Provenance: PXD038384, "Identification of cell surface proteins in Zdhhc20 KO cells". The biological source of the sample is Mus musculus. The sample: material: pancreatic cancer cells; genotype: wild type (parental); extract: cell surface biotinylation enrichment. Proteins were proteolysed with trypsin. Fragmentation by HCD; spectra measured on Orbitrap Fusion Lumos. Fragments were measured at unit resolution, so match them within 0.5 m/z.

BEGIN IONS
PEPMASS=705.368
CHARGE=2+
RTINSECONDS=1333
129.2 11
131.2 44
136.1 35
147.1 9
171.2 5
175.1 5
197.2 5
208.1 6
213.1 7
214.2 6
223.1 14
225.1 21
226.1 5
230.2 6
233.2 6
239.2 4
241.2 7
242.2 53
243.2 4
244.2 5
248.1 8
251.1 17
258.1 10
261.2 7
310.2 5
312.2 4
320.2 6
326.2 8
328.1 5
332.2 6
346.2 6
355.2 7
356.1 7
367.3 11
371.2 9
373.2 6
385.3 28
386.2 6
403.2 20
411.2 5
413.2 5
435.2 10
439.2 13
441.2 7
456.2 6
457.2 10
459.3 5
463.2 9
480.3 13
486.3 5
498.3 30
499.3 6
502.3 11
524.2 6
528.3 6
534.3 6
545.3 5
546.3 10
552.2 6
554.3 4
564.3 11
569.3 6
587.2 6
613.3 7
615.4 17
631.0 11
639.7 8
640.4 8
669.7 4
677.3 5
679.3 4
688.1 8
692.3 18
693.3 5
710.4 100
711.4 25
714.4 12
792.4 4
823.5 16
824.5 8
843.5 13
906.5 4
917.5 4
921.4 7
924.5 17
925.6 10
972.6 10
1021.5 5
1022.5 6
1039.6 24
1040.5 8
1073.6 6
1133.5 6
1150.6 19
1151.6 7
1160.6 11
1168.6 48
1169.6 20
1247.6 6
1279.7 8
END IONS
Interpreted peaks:
  147.1 y1
  248.1 y2
  385.3 y3
  498.3 y4
  613.3 y5
  710.4 y6
  823.5 y7
  924.5 y8
  463.2 y8 2+
  1039.6 y9
  1168.6 y10
  242.2 b2
  371.2 b3
  486.3 b4
  587.2 b5
  129.2 y1-H2O
  230.2 y2-H2O
  367.3 y3-H2O
  480.3 y4-H2O
  692.3 y6-H2O
  403.2 y7-H2O 2+
  906.5 y8-H2O
  1021.5 y9-H2O
  1022.5 y9-NH3
  1150.6 y10-H2O
  1279.7 y11-NH3
  225.1 b2-NH3
  569.3 b5-H2O
  386.2 y3 M+1
  499.3 y4 M+1
  711.4 y6 M+1
  824.5 y7 M+1
  925.6 y8 M+1
  1040.5 y9 M+1
  1169.6 y10 M+1
Call: LQEDTLPDLHTK, confident
Chemical formula: C61H100N16O22; Monoisotopic mass: 1408.7198 Da; Bond coverage: 10 of 11; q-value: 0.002; Species: Mus musculus; Peptide ends: one end was not made by the enzyme; Residues whose order the peaks leave open: L1-Q2